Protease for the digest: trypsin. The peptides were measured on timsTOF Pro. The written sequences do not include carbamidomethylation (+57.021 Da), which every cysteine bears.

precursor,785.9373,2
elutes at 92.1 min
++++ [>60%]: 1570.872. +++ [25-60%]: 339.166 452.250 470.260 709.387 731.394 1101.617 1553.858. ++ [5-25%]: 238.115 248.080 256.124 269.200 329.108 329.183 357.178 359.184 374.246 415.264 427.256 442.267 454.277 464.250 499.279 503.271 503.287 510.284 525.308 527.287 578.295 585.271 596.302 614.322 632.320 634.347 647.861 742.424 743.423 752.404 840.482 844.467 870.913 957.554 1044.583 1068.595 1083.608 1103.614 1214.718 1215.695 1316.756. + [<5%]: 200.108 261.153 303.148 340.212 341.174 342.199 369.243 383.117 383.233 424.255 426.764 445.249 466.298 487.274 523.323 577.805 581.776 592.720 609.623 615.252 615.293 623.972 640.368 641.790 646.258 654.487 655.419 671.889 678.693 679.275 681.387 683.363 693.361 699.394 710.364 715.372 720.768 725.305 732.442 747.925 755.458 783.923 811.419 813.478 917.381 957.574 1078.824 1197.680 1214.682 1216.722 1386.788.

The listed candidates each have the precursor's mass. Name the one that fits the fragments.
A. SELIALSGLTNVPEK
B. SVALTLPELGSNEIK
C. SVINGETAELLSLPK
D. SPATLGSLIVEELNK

The answer is D. Counting the matched b and y ions gives 1 for A, 3 for B, 1 for C and 18 for D.

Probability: 99%
Peak assignments:
precursor 1570.872
b5 470.260
y6 731.394
b5-H2O 452.250
b4-H2O 339.166
y10 1101.617
b8-H2O 709.387
b9 840.482
y3 374.246
b4 357.178
a5 442.267
b7-H2O 596.302
b6 527.287
y5 632.320
y4 503.287
y7 844.467
y8 957.554
y9 1044.583
a4 329.183
y14^2+ 742.424
b7 614.322
y10-H2O 1083.608
b3-H2O 238.115
b11 1068.595
y11 1214.682
y13 1386.788
y2 261.153
y11-NH3 1197.680
y5-NH3 615.293